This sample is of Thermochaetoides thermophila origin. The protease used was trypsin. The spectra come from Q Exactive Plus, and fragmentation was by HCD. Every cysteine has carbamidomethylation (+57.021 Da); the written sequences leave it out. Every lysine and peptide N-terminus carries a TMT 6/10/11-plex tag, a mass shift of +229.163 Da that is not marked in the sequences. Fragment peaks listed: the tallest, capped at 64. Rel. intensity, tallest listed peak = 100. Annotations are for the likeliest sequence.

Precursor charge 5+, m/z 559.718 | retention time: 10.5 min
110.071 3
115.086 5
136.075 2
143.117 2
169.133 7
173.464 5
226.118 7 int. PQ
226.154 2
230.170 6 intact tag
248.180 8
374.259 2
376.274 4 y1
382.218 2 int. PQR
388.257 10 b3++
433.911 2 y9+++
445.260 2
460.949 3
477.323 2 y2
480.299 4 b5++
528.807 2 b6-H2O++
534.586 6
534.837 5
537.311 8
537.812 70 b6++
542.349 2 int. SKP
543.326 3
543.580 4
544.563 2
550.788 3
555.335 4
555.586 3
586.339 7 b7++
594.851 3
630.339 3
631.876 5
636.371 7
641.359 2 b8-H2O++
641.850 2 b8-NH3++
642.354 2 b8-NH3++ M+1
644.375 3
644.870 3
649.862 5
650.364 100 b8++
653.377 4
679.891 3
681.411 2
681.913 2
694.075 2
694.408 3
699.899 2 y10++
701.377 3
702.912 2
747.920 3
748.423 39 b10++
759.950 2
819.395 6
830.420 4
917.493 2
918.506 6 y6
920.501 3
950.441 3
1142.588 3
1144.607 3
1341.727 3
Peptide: TSKPSDPQPVPQRPNTETK (confidence 0.99)
Calculated monoisotopic mass: 2793.5593 Da; Share of listed intensity explained: 63%; Bonds covered: 10 of 18; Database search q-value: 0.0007; Protein match: Leucine rich repeat domain-containing protein (CTHT_0069340, G0SHA7); Residues: 727-745; Organism: Chaetomium thermophilum; Stretches of unproven order: T1-K3, P4-S5, P11-R13, P14-E17